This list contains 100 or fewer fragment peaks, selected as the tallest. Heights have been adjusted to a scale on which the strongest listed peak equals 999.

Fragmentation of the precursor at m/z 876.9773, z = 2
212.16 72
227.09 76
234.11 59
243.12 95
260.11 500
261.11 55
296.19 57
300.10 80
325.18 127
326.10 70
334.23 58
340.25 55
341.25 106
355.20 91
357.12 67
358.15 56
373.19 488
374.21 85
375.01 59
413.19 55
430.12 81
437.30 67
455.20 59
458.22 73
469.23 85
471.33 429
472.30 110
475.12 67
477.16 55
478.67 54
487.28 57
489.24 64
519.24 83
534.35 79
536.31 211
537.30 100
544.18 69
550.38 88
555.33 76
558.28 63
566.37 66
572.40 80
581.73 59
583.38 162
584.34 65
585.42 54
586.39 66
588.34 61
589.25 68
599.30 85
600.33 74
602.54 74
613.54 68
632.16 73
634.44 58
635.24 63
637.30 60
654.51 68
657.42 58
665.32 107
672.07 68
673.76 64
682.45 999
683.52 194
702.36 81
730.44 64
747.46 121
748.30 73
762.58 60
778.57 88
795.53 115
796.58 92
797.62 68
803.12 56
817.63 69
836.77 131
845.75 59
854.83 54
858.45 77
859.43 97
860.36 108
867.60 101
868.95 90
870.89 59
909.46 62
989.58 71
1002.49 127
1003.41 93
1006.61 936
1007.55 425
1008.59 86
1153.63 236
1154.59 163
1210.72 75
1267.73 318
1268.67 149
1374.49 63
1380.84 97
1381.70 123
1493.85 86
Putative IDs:
  MQLLNFPNIPNPQVK [0.99]
PTMs: none; Elemental formula: C80H129N21O21S; Theoretical neutral mass: 1751.9393 Da; Precursor error: +0.4 ppm; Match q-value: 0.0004; Measured neutral mass: 1751.940 Da
Assigned peaks:
ion	m/z
b2-NH3	243.12
b2	260.11
b3-H2O	355.20
b3	373.19
a4	458.22
b4-NH3	469.23
y4	471.33
y4 isotope	472.30
a5	572.40
b5-NH3	583.38
b5-NH3 isotope	584.34
y5	585.42
b5	600.33
y11++	634.44
y6-NH3	665.32
y6	682.45
y6 isotope	683.52
b6-NH3	730.44
b6	747.46
b6 isotope	748.30
y7-NH3	778.57
y7	795.53
y8	909.46
y9-NH3	989.58
y9	1006.61
y9 isotope	1007.55
y10	1153.63
y10 isotope	1154.59
y11	1267.73
y11 isotope	1268.67
y12	1380.84
y13	1493.85

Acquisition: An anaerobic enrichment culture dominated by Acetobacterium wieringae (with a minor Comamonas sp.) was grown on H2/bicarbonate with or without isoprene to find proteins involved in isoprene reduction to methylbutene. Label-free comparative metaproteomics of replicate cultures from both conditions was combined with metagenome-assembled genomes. Recorded for this sample: organism: enrichment culture (Acetobacterium wieringae and Comamonas sp.); material: cells; medium: H2/bicarbonate minimal medium; treatment: isoprene; time: 10 days. Digestion protease: trypsin. Instrument: Orbitrap Fusion Lumos; fragmentation: HCD. The fragment scans are low resolution (about ±0.5 m/z).